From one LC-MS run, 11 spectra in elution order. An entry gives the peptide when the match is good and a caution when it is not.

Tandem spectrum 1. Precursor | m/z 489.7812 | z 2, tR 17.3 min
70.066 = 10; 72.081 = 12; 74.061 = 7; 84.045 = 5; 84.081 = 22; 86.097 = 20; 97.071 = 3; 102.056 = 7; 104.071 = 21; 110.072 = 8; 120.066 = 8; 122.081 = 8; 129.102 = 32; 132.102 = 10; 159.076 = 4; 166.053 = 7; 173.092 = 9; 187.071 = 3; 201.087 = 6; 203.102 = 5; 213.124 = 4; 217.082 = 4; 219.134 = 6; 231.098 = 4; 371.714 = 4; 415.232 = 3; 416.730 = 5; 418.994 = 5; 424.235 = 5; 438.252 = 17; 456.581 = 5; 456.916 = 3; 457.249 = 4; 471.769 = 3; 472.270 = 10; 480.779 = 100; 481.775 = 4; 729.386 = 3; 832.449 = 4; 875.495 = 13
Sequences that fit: unidentified

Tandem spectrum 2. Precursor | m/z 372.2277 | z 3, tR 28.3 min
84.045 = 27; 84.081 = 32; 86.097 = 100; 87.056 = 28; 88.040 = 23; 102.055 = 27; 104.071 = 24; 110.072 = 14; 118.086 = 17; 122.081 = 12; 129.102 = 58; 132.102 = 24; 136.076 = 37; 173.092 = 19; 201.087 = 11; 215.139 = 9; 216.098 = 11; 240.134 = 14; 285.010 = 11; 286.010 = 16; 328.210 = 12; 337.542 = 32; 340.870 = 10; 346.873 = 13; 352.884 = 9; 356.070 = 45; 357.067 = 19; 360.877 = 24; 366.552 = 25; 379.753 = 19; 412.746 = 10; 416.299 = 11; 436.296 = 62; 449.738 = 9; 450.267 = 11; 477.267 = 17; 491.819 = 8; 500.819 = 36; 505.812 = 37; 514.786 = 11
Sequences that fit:
  NEIRSVKRL 0.95
Mods: none | Error: -0.5 ppm | Source protein: F-box only protein 7 (FBXO7, Q9Y3I1) | Position in protein: 269-277
Peak assignments: 84.045 (imm E-H2O), 84.081 (imm K-NH3), 86.097 (imm L/I), 87.056 (a1), 102.055 (imm E), 132.102 (y1), 216.098 (a2), 366.552 (prec-NH3³⁺), 379.753 (y6²⁺), 416.299 (y3), 436.296 (y7²⁺), 500.819 (y8²⁺)

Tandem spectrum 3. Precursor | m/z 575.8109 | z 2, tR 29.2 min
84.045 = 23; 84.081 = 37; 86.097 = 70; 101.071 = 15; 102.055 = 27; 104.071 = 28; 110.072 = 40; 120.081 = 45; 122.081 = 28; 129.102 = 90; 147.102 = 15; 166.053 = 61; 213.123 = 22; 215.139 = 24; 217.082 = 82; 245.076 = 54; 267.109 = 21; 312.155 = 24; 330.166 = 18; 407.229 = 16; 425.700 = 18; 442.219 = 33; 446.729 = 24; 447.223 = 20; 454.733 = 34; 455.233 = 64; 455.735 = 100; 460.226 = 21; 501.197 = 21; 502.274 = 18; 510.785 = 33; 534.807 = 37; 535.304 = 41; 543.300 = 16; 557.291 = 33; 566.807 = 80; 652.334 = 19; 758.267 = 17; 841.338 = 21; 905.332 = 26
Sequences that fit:
  QEKISGKM(+15.99)TL 0.45
Peak assignments: 84.045 (imm E-H2O), 84.081 (imm K-NH3), 86.097 (imm L/I), 101.071 (a1), 102.055 (imm E), 215.139 (y2-H2O), 566.807 (prec-H2O²⁺), 652.334 (y6)

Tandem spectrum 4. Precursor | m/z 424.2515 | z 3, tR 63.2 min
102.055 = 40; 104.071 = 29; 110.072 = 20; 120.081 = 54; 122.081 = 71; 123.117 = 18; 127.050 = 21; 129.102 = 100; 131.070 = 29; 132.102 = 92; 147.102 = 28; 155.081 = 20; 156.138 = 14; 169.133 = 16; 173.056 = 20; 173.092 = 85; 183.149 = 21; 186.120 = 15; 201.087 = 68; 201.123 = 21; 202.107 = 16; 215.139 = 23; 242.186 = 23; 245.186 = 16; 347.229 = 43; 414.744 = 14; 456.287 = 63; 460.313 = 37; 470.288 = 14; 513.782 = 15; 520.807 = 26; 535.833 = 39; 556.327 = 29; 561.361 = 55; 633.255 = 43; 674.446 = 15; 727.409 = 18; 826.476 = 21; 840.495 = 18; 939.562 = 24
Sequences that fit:
  AEVERVKDVLL 0.85
Mods: none | Error: +2.7 ppm | Source protein: Unconventional myosin-Ig (MYO1G, B0I1T2) | Position in protein: 129-139
Peak assignments: 102.055 (imm E), 132.102 (y1), 173.092 (a2), 201.087 (b2), 245.186 (y2), 513.782 (b9²⁺), 535.833 (y9²⁺)

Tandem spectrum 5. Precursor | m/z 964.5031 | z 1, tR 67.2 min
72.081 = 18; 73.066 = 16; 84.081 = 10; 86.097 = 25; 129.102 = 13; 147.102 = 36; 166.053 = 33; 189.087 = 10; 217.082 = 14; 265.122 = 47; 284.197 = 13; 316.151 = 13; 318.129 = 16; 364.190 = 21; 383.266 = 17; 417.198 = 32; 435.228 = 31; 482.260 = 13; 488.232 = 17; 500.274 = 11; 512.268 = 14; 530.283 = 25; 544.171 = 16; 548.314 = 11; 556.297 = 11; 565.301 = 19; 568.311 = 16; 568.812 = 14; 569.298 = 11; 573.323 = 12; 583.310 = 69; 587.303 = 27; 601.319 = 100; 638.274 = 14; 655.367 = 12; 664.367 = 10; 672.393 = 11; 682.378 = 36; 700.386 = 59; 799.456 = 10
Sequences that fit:
  TSEVLAVVM(+15.99) 0.99
Mods: oxidation on M9 | Error: +1.2 ppm | Source protein: Symplekin (SYMPK, Q92797) | Position in protein: 977-985
Peak assignments: 72.081 (imm V), 86.097 (imm L/I), 166.053 (y1), 189.087 (b2), 217.082 (internal SE), 265.122 (y2), 284.197 (internal VLA), 316.151 (internal SEV), 318.129 (b3), 364.190 (y3), 383.266 (internal VLAV), 417.198 (b4), 435.228 (y4), 512.268 (b5-H2O), 530.283 (b5), 548.314 (y5), 573.323 (a6), 583.310 (b6-H2O), 601.319 (b6), 672.393 (a7), 682.378 (b7-H2O), 700.386 (b7), 799.456 (b8)

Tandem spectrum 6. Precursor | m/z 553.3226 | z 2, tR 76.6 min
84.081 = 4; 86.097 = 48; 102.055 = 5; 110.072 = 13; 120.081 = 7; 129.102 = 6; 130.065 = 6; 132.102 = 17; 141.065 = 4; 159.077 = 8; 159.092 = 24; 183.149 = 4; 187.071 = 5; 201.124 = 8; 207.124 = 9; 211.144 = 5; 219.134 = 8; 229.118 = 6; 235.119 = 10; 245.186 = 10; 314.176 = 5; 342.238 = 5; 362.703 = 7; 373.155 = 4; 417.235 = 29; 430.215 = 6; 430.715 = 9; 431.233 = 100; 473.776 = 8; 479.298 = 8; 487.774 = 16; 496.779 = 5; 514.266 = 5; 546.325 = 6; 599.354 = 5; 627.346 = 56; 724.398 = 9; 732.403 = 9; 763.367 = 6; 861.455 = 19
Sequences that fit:
  RDELLPHIL 0.98
Mods: none | Error: +1.4 ppm | Source protein: Transportin-1 (TNPO1, Q92973) | Position in protein: 399-407
Peak assignments: 86.097 (imm L/I), 102.055 (imm E), 110.072 (imm H), 132.102 (y1), 183.149 (internal LP-CO), 207.124 (internal PH-CO), 211.144 (internal LP), 235.119 (internal PH), 245.186 (y2), 314.176 (b5²⁺), 362.703 (b6²⁺), 431.233 (b7²⁺), 479.298 (y4), 487.774 (b8²⁺), 514.266 (b4), 599.354 (a5), 627.346 (b5), 724.398 (b6), 861.455 (b7)

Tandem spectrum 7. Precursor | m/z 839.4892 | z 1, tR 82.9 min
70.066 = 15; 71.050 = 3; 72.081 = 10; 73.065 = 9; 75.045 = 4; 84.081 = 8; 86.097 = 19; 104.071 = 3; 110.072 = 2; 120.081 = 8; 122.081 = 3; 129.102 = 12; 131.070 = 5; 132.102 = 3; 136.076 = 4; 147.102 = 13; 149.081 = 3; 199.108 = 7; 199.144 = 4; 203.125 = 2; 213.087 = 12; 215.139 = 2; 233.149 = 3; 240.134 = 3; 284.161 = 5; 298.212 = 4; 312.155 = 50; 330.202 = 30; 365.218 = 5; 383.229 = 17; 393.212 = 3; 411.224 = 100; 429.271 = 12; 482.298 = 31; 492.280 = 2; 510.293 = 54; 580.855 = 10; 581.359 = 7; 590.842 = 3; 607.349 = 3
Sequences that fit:
  PDVVVPTL 0.95
Mods: none | Error: +2.3 ppm | Source protein: Cytoplasmic dynein 1 heavy chain 1 (DYNC1H1, Q14204) | Position in protein: 2565-2572
Peak assignments: 70.066 (imm P), 72.081 (imm V), 86.097 (imm L/I), 132.102 (y1), 199.108 (internal PT), 199.144 (internal VV), 213.087 (b2), 215.139 (y2-H2O), 233.149 (y2), 284.161 (a3), 298.212 (internal VVV), 312.155 (b3), 330.202 (y3), 383.229 (a4), 393.212 (b4-H2O), 411.224 (b4), 429.271 (y4), 482.298 (a5), 492.280 (b5-H2O), 510.293 (b5), 607.349 (b6)

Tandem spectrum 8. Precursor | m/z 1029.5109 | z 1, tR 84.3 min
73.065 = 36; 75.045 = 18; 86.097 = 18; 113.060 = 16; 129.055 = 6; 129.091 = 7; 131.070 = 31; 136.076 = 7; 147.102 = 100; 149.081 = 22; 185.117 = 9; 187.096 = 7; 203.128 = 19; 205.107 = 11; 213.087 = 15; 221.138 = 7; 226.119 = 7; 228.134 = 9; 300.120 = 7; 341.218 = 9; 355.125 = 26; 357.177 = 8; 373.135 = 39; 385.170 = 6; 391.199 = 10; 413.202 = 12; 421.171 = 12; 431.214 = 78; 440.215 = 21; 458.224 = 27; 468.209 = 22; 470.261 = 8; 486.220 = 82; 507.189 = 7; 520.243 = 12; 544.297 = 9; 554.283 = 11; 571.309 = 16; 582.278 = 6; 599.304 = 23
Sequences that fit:
  EENLIPDSL 0.90
Mods: none | Error: +1.0 ppm | Source protein: Zinc finger protein 507 (ZNF507, Q8TCN5) | Position in protein: 369-377
Peak assignments: 86.097 (imm L/I), 300.120 (internal PDS), 341.218 (internal NLI), 357.177 (internal ENL), 373.135 (b3), 413.202 (y4-H2O), 431.214 (y4), 458.224 (a4), 468.209 (b4-H2O), 470.261 (internal ENLI), 486.220 (b4), 544.297 (y5), 571.309 (a5), 582.278 (b5-NH3), 599.304 (b5)

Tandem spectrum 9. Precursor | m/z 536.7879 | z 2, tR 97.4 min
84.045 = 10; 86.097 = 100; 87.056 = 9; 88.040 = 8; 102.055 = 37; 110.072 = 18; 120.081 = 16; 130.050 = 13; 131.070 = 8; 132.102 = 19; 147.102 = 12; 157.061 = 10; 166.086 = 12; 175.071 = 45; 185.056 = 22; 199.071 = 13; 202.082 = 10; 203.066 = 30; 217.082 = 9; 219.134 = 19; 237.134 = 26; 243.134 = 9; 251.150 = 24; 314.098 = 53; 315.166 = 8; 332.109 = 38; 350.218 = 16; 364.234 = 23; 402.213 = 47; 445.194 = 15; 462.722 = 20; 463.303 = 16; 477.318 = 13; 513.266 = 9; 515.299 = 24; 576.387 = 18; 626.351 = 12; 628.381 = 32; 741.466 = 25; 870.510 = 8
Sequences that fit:
  DSELLIHVF 0.98
Mods: none | Error: +1.1 ppm | Source protein: Protein kinase C iota type (PRKCI, P41743) | Position in protein: 98-106
Peak assignments: 84.045 (imm E-H2O), 86.097 (imm L/I), 88.040 (a1), 102.055 (imm E), 110.072 (imm H), 120.081 (imm F), 166.086 (y1), 175.071 (a2), 185.056 (b2-H2O), 199.071 (internal SE-H2O), 203.066 (b2), 217.082 (internal SE), 237.134 (internal HV), 243.134 (internal EL), 251.150 (internal IH), 314.098 (b3-H2O), 332.109 (b3), 350.218 (internal IHV), 364.234 (internal LIH), 402.213 (y3), 445.194 (b4), 463.303 (internal LIHV), 477.318 (internal LLIH), 515.299 (y4), 628.381 (y5), 741.466 (y6), 870.510 (y7)

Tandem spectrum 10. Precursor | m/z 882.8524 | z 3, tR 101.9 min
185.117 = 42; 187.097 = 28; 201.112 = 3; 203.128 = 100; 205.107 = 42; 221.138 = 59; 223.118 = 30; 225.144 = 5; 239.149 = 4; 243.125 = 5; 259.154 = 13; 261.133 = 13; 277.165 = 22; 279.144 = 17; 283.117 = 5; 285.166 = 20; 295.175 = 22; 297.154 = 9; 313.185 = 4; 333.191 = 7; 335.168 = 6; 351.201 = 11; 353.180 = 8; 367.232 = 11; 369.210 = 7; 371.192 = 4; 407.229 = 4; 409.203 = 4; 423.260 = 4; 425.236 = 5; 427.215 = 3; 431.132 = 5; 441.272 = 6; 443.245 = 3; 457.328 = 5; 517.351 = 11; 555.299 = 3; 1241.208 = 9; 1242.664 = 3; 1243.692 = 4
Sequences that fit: not identified

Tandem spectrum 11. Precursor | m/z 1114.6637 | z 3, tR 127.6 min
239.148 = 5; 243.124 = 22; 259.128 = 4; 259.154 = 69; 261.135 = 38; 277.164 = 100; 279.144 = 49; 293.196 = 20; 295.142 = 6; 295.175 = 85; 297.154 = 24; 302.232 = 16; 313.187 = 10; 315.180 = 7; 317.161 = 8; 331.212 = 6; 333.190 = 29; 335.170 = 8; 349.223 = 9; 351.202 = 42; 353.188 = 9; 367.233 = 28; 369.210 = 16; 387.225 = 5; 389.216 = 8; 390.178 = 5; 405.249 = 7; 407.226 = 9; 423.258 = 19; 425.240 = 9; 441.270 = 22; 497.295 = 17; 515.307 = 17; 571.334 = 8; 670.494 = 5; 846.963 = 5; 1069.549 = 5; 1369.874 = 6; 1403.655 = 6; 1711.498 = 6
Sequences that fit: no confident match

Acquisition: The biological source of the sample is Homo sapiens. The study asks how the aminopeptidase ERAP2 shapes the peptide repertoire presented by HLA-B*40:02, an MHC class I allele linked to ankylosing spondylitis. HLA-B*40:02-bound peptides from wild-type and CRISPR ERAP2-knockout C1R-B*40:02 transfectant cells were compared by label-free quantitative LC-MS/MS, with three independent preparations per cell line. The experiment did not involve protease digestion of the sample. Measured on Q Exactive (HCD).